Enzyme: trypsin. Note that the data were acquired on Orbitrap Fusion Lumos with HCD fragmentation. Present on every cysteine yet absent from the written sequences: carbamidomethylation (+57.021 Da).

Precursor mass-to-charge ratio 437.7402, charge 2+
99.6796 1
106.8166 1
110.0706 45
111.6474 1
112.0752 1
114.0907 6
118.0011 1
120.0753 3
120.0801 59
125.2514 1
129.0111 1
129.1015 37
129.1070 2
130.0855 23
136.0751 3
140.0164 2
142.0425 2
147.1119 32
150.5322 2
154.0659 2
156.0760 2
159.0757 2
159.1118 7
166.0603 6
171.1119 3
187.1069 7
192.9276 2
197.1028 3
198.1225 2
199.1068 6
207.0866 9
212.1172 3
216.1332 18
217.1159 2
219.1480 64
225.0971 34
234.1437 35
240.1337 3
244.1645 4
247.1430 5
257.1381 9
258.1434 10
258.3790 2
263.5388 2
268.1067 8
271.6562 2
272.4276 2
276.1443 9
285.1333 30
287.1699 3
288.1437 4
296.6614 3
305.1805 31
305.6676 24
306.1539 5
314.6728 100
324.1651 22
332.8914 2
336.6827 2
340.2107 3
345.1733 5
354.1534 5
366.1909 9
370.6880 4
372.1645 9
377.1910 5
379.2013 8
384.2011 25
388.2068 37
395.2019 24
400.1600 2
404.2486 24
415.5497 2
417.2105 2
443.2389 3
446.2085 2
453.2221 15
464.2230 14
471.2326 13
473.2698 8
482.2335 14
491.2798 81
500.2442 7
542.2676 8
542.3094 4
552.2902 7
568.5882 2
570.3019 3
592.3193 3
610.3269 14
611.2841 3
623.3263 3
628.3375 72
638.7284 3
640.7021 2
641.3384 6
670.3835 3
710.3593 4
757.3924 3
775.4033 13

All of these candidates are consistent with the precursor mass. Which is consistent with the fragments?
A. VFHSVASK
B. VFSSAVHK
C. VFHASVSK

Candidate A. b and y ions matched in the spectrum: 14 for A, 6 for B and 11 for C.

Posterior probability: 0.99
What each peak is: 147.1119 (y1); 234.1437 (y2); 305.1805 (y3); 404.2486 (y4); 491.2798 (y5); 628.3375 (y6); 314.6728 (y6 2+); 775.4033 (y7); 388.2068 (y7 2+); 247.1430 (b2); 384.2011 (b3); 471.2326 (b4); 570.3019 (b5); 641.3384 (b6); 129.1015 (y1-H2O); 130.0855 (y1-NH3); 216.1332 (y2-H2O); 217.1159 (y2-NH3); 287.1699 (y3-H2O); 473.2698 (y5-H2O); 610.3269 (y6-H2O); 305.6676 (y6-H2O 2+); 757.3924 (y7-H2O); 379.2013 (y7-H2O 2+); 366.1909 (b3-H2O); 453.2221 (b4-H2O); 552.2902 (b5-H2O); 623.3263 (b6-H2O); 710.3593 (b7-H2O); 219.1480 (a2); 443.2389 (a4); 542.3094 (a5); 159.0757 (internal AS); 159.1118 (internal SV-CO); 171.1119 (internal VA); 187.1069 (internal SV); 197.1028 (internal HS-CO); 207.0866 (internal HS-H2O); 225.0971 (internal HS); 240.1337 (internal SVA-H2O); 257.1381 (internal FH-CO); 258.1434 (internal SVA); 285.1333 (internal FH); 306.1539 (internal HSV-H2O); 324.1651 (internal HSV); 345.1733 (internal SVAS); 354.1534 (internal FHS-H2O); 372.1645 (internal FHS); 395.2019 (internal HSVA); 110.0706 (imm(H)); 120.0801 (imm(F))